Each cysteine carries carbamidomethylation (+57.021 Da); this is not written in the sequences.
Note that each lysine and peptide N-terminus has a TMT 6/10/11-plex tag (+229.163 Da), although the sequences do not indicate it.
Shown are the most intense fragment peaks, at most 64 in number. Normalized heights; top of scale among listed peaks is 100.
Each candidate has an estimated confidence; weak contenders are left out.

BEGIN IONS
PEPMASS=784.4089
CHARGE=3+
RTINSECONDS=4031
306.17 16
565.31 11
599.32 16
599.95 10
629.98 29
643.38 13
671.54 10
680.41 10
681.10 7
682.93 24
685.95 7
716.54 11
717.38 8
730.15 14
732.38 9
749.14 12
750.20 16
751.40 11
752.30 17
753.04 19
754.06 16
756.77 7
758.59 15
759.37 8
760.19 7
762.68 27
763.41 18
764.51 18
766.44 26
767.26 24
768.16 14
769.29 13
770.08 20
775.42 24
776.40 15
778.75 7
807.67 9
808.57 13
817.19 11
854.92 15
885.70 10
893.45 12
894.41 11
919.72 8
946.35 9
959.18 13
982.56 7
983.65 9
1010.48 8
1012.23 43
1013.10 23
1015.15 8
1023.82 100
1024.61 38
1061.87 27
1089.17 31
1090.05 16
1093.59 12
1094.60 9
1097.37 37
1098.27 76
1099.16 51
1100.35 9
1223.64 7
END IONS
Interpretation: VGQEKEETVSSHFEMR
Reliability: 0.99
Modifications: only the fixed ones
Elemental formula: C95[13C]8H165N25[15N]2O33S
Mass error: +2.4 ppm
Cleavages seen: 11 of 15
Protein's organism: Homo sapiens
Observed mass: 2350.205 Da
Residues the ladder does not order: G2-Q3, K5-E7
Matched peaks: {"306.17": "y2", "893.45": "y7", "1093.59": "y9", "854.92": "y12^2", "919.72": "y13^2", "1012.23": "y15^2", "643.38": "b4", "629.98": "b7^2", "680.41": "b8^2", "730.15": "b9^2", "817.19": "b11^2", "885.70": "b12^2", "959.18": "b13^2", "1023.82": "b14^2", "682.93": "b14^3", "1089.17": "b15^2", "982.56": "b5-H2O", "671.54": "b8-H2O^2", "764.51": "b10-H2O^2", "565.31": "b6^2 or y4-NH3", "983.65": "y14^2 or b5-NH3", "778.75": "precursor-H2O^3", "1094.60": "y9 M+1"}

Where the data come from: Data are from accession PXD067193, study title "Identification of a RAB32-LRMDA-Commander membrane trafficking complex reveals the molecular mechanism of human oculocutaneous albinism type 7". Sample source (organism): Homo sapiens. Recorded for this sample: material: GFP-trap pulldown from cultured cells; treatment: GFP-trap pull-down; method: TMT 10plex, high-pH fractionated, SPS-MS3, Proteome Discoverer result file. Protein cleavage by trypsin. The data were collected using CID fragmentation. The fragment scans are low resolution (about ±0.5 m/z).